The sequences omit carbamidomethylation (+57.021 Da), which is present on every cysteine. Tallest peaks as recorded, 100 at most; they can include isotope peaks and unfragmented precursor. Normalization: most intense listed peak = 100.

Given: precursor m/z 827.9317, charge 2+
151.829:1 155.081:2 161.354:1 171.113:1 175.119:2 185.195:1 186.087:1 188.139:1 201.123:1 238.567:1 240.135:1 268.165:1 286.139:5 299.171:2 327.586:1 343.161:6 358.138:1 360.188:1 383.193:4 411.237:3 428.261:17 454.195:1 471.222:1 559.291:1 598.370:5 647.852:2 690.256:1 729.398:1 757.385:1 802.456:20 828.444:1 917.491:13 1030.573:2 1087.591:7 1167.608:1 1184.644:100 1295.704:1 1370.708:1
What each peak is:
175.119	y1+
428.261	y4+
598.370	y6+
802.456	y8+
917.491	y9+
1030.573	y10+
1087.591	y11+
1184.644	y12+
286.139	b3+
343.161	b4+
471.222	b5+
411.237	y4-NH3+
1167.608	y12-NH3+
647.852	y13-H2O++
454.195	b5-NH3+
155.081	internal PG
171.113	internal IG
186.087	internal GQ
268.165	internal PGL
299.171	internal IGQ
383.193	internal PGLD
Matches:
1. GDIGQPGLDGFGIPGVR | confident
Formula: C73H115N21O23 | Monoisotopic mass: 1653.8475 Da | Mass error: +0.8 ppm | Organism: Trichoplusia ni | Neutral mass: 1653.849 Da

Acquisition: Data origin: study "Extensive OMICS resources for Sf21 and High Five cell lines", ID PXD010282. The study covers Spodoptera frugiperda and Trichoplusia ni. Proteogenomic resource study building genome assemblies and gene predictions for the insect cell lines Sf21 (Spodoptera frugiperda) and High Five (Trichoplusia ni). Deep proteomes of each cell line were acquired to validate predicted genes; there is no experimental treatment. Recorded for this sample: strain: High Five; material: cells; extract: tryptic peptides, high pH reversed-phase prefractionated; method: MaxQuant Andromeda peak list, HCD FTMS. For digestion, trypsin was used. These are deconvoluted peaks, so an ion of higher charge, the precursor included, can appear at its 1+ m/z.